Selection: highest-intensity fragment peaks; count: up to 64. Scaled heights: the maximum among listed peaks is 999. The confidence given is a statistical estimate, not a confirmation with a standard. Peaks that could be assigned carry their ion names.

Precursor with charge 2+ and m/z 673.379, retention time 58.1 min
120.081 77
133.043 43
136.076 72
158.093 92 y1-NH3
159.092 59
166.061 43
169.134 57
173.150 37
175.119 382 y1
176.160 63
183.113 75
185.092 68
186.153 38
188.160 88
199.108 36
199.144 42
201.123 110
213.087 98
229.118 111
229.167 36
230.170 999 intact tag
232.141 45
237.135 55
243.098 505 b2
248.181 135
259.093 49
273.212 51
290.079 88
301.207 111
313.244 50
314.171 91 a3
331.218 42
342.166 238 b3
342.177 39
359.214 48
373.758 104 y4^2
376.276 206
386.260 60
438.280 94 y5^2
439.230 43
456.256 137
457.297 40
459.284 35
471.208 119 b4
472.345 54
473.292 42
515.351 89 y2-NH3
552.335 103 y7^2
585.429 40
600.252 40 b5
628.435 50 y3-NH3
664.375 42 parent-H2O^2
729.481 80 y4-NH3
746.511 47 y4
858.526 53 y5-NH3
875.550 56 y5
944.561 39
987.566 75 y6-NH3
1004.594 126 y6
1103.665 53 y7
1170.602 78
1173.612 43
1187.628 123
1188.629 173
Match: (+42.01)-AEVEETLK(+229.16)R
Est. probability: 0.99
Share of listed intensity explained: 54%; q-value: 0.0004; Protein: Dynein light chain roadblock-type 1 (Dynlrb1, P62627); Taxon: Mus musculus; Precursor neutral mass: 1344.743 Da; Order not shown by the fragments: A1-E2, T6-K8

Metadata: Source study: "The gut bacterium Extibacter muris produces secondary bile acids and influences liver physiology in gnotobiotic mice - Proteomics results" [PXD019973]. The sample under study is from Mus musculus. Recorded for this sample: material: liver. The digestion used trypsin. The instrument used was Q Exactive HF.